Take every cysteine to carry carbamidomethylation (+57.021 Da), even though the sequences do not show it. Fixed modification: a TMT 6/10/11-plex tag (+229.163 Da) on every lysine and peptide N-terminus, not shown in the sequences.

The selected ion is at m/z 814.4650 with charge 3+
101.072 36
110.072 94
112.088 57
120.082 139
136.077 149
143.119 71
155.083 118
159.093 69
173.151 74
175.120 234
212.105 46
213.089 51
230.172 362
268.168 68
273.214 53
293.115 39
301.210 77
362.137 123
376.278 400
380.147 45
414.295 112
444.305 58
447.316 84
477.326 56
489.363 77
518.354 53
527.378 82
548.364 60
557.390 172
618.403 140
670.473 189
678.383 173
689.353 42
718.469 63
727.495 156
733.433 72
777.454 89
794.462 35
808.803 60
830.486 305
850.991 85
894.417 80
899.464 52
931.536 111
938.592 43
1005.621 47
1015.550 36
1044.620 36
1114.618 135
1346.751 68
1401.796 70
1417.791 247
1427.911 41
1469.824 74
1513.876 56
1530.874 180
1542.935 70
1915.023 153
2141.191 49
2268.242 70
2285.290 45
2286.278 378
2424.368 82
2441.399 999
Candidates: {"ALIPVLPKDDEFAYTIR plus a sodium ion in place of a proton (+21.982 Da), site not determined": "30%"}
Marked peaks:
  175.12 y1
  899.46 y7
  1915.02 y14
  2141.19 y16
  301.21 b1
  414.30 b2
  527.38 b3
  1427.91 b9
  1542.94 b10
  273.21 a1
  808.80 p-17(3+)
  2441.40 p
  112.09 immonium R-17
  120.08 immonium F
  136.08 immonium Y
  230.17 intact tag

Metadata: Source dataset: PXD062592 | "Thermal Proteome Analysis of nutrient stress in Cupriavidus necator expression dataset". The sample analysed here came from Cupriavidus necator H16. Conditions of this sample: strain: H16; material: cells. Proteolytic enzyme: trypsin. Run on Q Exactive. Where isotope peaks gave a fragment's charge, it was converted to its singly charged m/z.